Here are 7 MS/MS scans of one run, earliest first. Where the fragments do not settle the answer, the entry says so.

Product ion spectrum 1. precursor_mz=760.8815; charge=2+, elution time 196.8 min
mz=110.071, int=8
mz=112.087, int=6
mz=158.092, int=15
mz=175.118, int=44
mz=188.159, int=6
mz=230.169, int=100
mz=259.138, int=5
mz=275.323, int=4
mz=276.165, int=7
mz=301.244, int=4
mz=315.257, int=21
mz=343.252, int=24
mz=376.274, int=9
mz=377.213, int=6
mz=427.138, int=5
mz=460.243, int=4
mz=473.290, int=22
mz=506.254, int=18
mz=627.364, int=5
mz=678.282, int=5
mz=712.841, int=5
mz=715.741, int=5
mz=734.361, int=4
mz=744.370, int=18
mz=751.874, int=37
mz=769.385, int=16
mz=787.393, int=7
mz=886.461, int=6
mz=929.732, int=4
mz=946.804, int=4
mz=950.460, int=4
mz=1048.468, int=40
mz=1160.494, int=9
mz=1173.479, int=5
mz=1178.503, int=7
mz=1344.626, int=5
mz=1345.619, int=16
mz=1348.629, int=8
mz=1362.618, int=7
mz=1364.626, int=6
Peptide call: unidentified

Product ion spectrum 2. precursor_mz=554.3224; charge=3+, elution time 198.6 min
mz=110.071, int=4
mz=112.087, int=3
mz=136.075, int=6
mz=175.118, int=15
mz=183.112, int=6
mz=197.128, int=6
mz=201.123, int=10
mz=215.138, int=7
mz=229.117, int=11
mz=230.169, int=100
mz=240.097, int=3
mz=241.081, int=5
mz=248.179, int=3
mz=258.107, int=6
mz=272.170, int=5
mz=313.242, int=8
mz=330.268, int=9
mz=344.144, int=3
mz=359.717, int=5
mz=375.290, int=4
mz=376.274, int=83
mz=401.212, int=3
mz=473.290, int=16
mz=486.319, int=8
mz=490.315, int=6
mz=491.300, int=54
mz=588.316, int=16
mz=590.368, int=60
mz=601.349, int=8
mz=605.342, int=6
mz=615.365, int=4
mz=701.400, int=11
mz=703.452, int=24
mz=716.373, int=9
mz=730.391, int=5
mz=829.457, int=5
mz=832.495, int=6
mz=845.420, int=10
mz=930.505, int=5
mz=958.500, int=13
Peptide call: LDDK(tmt)QEIVDK(tmt)
Confidence: 99%
Fragment matches:
mz=110.071, int=4, label=?
mz=112.087, int=3, label=?
mz=136.075, int=6, label=?
mz=175.118, int=15, label=?
mz=183.112, int=6, label=?
mz=197.128, int=6, label=?
mz=201.123, int=10, label=a2
mz=215.138, int=7, label=?
mz=229.117, int=11, label=b2
mz=230.169, int=100, label=cleaved tag
mz=240.097, int=3, label=internal QE-H2O
mz=241.081, int=5, label=?
mz=248.179, int=3, label=?
mz=258.107, int=6, label=internal QE
mz=272.170, int=5, label=?
mz=313.242, int=8, label=?
mz=330.268, int=9, label=?
mz=344.144, int=3, label=b3
mz=359.717, int=5, label=?
mz=375.290, int=4, label=?
mz=376.274, int=83, label=y1
mz=401.212, int=3, label=?
mz=473.290, int=16, label=y2-H2O
mz=486.319, int=8, label=internal K(tmt)Q
mz=490.315, int=6, label=?
mz=491.300, int=54, label=y2
mz=588.316, int=16, label=internal DDK(tmt)
mz=590.368, int=60, label=y3
mz=601.349, int=8, label=internal DK(tmt)Q
mz=605.342, int=6, label=?
mz=615.365, int=4, label=internal K(tmt)QE
mz=701.400, int=11, label=b4
mz=703.452, int=24, label=y4
mz=716.373, int=9, label=internal DDK(tmt)Q
mz=730.391, int=5, label=internal DK(tmt)QE
mz=829.457, int=5, label=b5
mz=832.495, int=6, label=y5
mz=845.420, int=10, label=?
mz=930.505, int=5, label=a6
mz=958.500, int=13, label=b6

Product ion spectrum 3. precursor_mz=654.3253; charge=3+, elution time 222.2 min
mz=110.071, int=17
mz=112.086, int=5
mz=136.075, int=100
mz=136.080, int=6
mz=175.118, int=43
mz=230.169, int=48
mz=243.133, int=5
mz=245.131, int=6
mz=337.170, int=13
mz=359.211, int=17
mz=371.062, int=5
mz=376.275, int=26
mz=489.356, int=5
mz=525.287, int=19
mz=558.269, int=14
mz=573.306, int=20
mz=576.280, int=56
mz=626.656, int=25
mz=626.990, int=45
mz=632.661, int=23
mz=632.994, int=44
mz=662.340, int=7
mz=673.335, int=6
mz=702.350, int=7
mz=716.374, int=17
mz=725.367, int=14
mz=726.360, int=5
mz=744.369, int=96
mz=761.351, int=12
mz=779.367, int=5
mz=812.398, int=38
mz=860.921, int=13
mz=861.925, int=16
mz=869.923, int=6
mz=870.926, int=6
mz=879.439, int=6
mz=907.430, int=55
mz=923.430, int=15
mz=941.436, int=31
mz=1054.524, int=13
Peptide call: unknown

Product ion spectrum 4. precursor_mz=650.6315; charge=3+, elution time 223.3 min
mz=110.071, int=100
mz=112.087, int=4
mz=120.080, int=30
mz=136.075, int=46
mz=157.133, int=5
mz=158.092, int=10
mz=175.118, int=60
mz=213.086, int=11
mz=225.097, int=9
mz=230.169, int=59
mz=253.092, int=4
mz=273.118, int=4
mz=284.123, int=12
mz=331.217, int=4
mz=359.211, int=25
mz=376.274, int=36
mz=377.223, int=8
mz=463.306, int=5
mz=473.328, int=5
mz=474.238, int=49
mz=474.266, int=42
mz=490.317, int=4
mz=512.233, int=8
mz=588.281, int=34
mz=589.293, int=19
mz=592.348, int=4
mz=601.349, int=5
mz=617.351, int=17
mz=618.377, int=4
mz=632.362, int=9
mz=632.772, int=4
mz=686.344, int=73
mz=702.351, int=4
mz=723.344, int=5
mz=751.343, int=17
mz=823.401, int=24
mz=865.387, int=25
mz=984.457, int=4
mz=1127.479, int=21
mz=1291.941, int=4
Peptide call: (tmt)-EN(deam)NYNFDHPDALDR
Confidence: 98%
Fragment matches:
mz=110.071, int=100, label=imm(H)
mz=112.087, int=4, label=imm(R-NH3)
mz=120.080, int=30, label=imm(F)
mz=136.075, int=46, label=imm(Y)
mz=157.133, int=5, label=?
mz=158.092, int=10, label=y1-NH3
mz=175.118, int=60, label=y1
mz=213.086, int=11, label=internal PD
mz=225.097, int=9, label=internal DH-CO
mz=230.169, int=59, label=cleaved tag
mz=253.092, int=4, label=internal DH
mz=273.118, int=4, label=y2-NH3
mz=284.123, int=12, label=internal PDA
mz=331.217, int=4, label=a1
mz=359.211, int=25, label=b1
mz=376.274, int=36, label=?
mz=377.223, int=8, label=?
mz=463.306, int=5, label=?
mz=473.328, int=5, label=?
mz=474.238, int=49, label=b2
mz=474.266, int=42, label=y4
mz=490.317, int=4, label=?
mz=512.233, int=8, label=internal PDALD
mz=588.281, int=34, label=b3
mz=589.293, int=19, label=y5
mz=592.348, int=4, label=?
mz=601.349, int=5, label=?
mz=617.351, int=17, label=?
mz=618.377, int=4, label=?
mz=632.362, int=9, label=?
mz=632.772, int=4, label=b8²⁺
mz=686.344, int=73, label=y6
mz=702.351, int=4, label=?
mz=723.344, int=5, label=a4
mz=751.343, int=17, label=b4
mz=823.401, int=24, label=y7
mz=865.387, int=25, label=b5
mz=984.457, int=4, label=?
mz=1127.479, int=21, label=b7
mz=1291.941, int=4, label=?

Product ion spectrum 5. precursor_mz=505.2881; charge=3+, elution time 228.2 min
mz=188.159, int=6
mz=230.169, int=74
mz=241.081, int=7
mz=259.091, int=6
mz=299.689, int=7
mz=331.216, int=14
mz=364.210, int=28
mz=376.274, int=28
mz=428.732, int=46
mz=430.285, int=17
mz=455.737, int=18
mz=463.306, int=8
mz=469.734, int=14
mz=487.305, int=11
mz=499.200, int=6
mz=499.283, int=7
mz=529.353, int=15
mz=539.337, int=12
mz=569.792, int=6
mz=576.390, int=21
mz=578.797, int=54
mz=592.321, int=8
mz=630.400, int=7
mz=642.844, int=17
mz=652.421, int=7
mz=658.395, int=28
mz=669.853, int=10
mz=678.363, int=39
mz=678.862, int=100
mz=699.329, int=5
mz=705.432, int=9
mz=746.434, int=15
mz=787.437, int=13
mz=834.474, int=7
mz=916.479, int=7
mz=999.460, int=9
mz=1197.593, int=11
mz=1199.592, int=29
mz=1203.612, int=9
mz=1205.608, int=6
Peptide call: (tmt)-TVVEEELSK(tmt), carrying a sodium ion in place of a proton (+21.982 Da) at an undetermined site
Confidence: 90%
Fragment matches:
mz=188.159, int=6, label=?
mz=230.169, int=74, label=cleaved tag
mz=241.081, int=7, label=?
mz=259.091, int=6, label=?
mz=299.689, int=7, label=?
mz=331.216, int=14, label=b1
mz=364.210, int=28, label=y4²⁺
mz=376.274, int=28, label=y1
mz=428.732, int=46, label=y5²⁺
mz=430.285, int=17, label=b2
mz=455.737, int=18, label=?
mz=463.306, int=8, label=y2
mz=469.734, int=14, label=?
mz=487.305, int=11, label=?
mz=499.200, int=6, label=?
mz=499.283, int=7, label=prec-H2O³⁺
mz=529.353, int=15, label=b3
mz=539.337, int=12, label=?
mz=569.792, int=6, label=?
mz=576.390, int=21, label=y3
mz=578.797, int=54, label=?
mz=592.321, int=8, label=y8²⁺
mz=630.400, int=7, label=a4
mz=642.844, int=17, label=?
mz=652.421, int=7, label=?
mz=658.395, int=28, label=b4
mz=669.853, int=10, label=?
mz=678.363, int=39, label=?
mz=678.862, int=100, label=?
mz=699.329, int=5, label=?
mz=705.432, int=9, label=?
mz=746.434, int=15, label=?
mz=787.437, int=13, label=b5
mz=834.474, int=7, label=?
mz=916.479, int=7, label=?
mz=999.460, int=9, label=?
mz=1197.593, int=11, label=?
mz=1199.592, int=29, label=?
mz=1203.612, int=9, label=?
mz=1205.608, int=6, label=?

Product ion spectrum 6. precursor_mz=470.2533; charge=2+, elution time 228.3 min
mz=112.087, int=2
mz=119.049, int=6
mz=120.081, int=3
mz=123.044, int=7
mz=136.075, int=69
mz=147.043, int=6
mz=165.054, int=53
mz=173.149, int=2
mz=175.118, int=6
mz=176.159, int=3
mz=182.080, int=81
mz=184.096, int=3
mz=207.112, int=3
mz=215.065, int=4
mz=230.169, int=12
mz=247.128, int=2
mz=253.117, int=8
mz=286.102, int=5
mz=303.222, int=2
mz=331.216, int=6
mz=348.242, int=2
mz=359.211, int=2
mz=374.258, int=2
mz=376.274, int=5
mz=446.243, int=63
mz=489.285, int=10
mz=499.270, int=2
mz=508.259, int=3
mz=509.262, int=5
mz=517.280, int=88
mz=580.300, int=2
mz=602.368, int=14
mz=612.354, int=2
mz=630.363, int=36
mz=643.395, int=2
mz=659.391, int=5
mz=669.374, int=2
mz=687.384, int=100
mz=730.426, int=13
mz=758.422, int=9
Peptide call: (tmt)-TDALGAY
Confidence: 99%
Fragment matches:
mz=112.087, int=2, label=?
mz=119.049, int=6, label=?
mz=120.081, int=3, label=?
mz=123.044, int=7, label=?
mz=136.075, int=69, label=imm(Y)
mz=147.043, int=6, label=?
mz=165.054, int=53, label=?
mz=173.149, int=2, label=?
mz=175.118, int=6, label=?
mz=176.159, int=3, label=?
mz=182.080, int=81, label=y1
mz=184.096, int=3, label=?
mz=207.112, int=3, label=?
mz=215.065, int=4, label=?
mz=230.169, int=12, label=cleaved tag
mz=247.128, int=2, label=?
mz=253.117, int=8, label=y2
mz=286.102, int=5, label=?
mz=303.222, int=2, label=a1
mz=331.216, int=6, label=b1
mz=348.242, int=2, label=?
mz=359.211, int=2, label=?
mz=374.258, int=2, label=?
mz=376.274, int=5, label=?
mz=446.243, int=63, label=b2
mz=489.285, int=10, label=a3
mz=499.270, int=2, label=b3-H2O
mz=508.259, int=3, label=?
mz=509.262, int=5, label=?
mz=517.280, int=88, label=b3
mz=580.300, int=2, label=?
mz=602.368, int=14, label=a4
mz=612.354, int=2, label=b4-H2O
mz=630.363, int=36, label=b4
mz=643.395, int=2, label=?
mz=659.391, int=5, label=a5
mz=669.374, int=2, label=b5-H2O
mz=687.384, int=100, label=b5
mz=730.426, int=13, label=a6
mz=758.422, int=9, label=b6

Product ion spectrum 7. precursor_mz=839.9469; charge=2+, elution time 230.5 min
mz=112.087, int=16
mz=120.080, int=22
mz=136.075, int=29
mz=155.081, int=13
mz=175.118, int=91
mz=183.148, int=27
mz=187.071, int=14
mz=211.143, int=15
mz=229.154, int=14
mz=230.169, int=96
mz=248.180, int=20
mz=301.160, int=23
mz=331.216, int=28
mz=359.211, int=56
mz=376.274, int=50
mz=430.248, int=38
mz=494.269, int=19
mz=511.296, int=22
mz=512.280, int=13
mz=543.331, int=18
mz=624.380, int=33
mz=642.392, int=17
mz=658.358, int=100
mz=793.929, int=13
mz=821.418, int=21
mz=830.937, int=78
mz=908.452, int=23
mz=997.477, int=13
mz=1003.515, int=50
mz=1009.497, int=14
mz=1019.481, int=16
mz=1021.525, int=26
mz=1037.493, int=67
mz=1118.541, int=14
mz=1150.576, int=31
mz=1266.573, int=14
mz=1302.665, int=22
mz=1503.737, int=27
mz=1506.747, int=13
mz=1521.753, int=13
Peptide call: (tmt)-EALDYSELP(ox)IQR
Confidence: 70%
Fragment matches:
mz=112.087, int=16, label=imm(R-NH3)
mz=120.080, int=22, label=?
mz=136.075, int=29, label=imm(Y)
mz=155.081, int=13, label=?
mz=175.118, int=91, label=y1
mz=183.148, int=27, label=?
mz=187.071, int=14, label=?
mz=211.143, int=15, label=?
mz=229.154, int=14, label=?
mz=230.169, int=96, label=cleaved tag
mz=248.180, int=20, label=?
mz=301.160, int=23, label=?
mz=331.216, int=28, label=a1
mz=359.211, int=56, label=b1
mz=376.274, int=50, label=?
mz=430.248, int=38, label=b2
mz=494.269, int=19, label=?
mz=511.296, int=22, label=y4-H2O
mz=512.280, int=13, label=y4-NH3
mz=543.331, int=18, label=b3
mz=624.380, int=33, label=?
mz=642.392, int=17, label=y5
mz=658.358, int=100, label=b4
mz=793.929, int=13, label=?
mz=821.418, int=21, label=b5
mz=830.937, int=78, label=prec-H2O²⁺
mz=908.452, int=23, label=b6
mz=997.477, int=13, label=?
mz=1003.515, int=50, label=y8-H2O
mz=1009.497, int=14, label=a7
mz=1019.481, int=16, label=b7-H2O
mz=1021.525, int=26, label=y8
mz=1037.493, int=67, label=b7
mz=1118.541, int=14, label=y9-H2O
mz=1150.576, int=31, label=b8
mz=1266.573, int=14, label=?
mz=1302.665, int=22, label=y11-H2O
mz=1503.737, int=27, label=?
mz=1506.747, int=13, label=?
mz=1521.753, int=13, label=?

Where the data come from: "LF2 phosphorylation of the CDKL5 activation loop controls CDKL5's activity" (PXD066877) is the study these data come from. This sample is of Chlamydomonas reinhardtii origin. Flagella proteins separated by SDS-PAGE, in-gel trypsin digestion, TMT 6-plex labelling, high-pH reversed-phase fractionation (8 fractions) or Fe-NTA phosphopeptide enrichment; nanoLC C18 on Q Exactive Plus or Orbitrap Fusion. Sample conditions: method: TMT 6-plex, Q Exactive Plus. The protein sample was treated with trypsin for digestion. Fragmentation = HCD.